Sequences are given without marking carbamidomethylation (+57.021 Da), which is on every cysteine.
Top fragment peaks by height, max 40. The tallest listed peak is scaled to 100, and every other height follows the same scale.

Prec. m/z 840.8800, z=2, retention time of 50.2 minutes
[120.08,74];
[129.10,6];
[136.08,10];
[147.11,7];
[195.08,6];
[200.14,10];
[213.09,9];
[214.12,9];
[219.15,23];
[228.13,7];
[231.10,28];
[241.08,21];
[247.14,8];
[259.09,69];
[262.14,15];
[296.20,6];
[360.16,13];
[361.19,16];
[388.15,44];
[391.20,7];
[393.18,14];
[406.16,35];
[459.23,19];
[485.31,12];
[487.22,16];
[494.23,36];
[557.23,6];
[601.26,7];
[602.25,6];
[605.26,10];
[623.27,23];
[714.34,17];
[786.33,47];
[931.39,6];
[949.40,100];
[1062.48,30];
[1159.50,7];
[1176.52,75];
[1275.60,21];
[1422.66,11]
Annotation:
m/z 147.11: y1 +K
m/z 262.14: y2 +D
m/z 393.18: y3 +M
m/z 494.23: y4 +T
m/z 623.27: y5 +E
m/z 786.33: y6 +Y
m/z 949.40: y7 +Y
m/z 1062.48: y8 +I
m/z 1176.52: y9 +N
m/z 1275.60: y10 +V
m/z 1422.66: y11 +F
m/z 259.09: b2 +EE
m/z 406.16: b3 +F
m/z 129.10: y1-18
m/z 605.26: y5-18
m/z 931.39: y7-18
m/z 1159.50: y9-17
m/z 241.08: b2-18
m/z 388.15: b3-18
m/z 487.22: b4-18
m/z 601.26: b5-18
m/z 714.34: b6-18
m/z 231.10: a2
m/z 200.14: NI-28 internal
m/z 214.12: VN internal
m/z 219.15: FV-28 internal
m/z 228.13: NI internal
m/z 247.14: FV internal
m/z 361.19: FVN internal
m/z 391.20: NIY internal
m/z 557.23: YYET internal
m/z 120.08: imm F
m/z 136.08: imm Y
Candidates, best first:
  EEFVNIYYETMDK [99%]
Modifications: none | Monoisotopic mass: 1679.7389 Da | Share of listed intensity explained: 92% | Cleavages seen: 11 of 12 | Organism: Homo sapiens | Residues whose order the peaks leave open: none

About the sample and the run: Species sampled: Homo sapiens. Fragmented using HCD.